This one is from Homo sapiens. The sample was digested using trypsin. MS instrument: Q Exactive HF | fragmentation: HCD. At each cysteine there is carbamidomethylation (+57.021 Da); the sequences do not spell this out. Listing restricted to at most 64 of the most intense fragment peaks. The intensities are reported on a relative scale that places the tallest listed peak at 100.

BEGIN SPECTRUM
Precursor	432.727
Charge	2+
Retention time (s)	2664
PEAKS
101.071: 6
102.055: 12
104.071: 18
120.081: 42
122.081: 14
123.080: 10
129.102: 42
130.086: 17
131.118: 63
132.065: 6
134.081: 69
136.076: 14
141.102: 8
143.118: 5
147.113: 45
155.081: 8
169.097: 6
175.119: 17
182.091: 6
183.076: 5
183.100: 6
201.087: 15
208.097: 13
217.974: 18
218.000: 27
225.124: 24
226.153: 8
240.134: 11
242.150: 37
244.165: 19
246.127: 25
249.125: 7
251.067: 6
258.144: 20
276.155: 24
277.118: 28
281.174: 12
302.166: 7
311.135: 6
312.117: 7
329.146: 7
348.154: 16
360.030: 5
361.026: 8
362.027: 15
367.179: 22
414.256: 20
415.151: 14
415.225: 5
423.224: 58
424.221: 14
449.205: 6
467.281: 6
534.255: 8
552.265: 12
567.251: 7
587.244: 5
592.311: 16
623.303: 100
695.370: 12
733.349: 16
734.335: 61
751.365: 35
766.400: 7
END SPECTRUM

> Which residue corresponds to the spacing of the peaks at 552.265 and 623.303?
The peaks are 71.038 apart, matching alanine (A) with residue mass 71.037.

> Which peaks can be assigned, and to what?
y1 (147.113), y2 (276.155), y3 (423.224), y4 (552.265), y5 (623.303), y6 (751.365), b2 (242.150), y1-18 (129.102), y1-17 (130.086), y2-18 (258.144), y4-18 (534.255), y6-18 (733.349), y6-17 (734.335), y6-18^2 (367.179), b2-17 (225.124), AE-18 internal (183.076), AE internal (201.087), EF-28 internal (249.125), EF internal (277.118), QAE-18 internal (311.135), QAE internal (329.146), AEF internal (348.154), imm Q (101.071), imm E (102.055), imm F (120.081)

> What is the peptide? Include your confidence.
IQAEFEK (very high, 99%)

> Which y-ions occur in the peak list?
y1, y2, y3, y4, y5 and y6.

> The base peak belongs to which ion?
m/z 623.303 represents y5, namely the last 5 residues (AEFEK), charge 1+.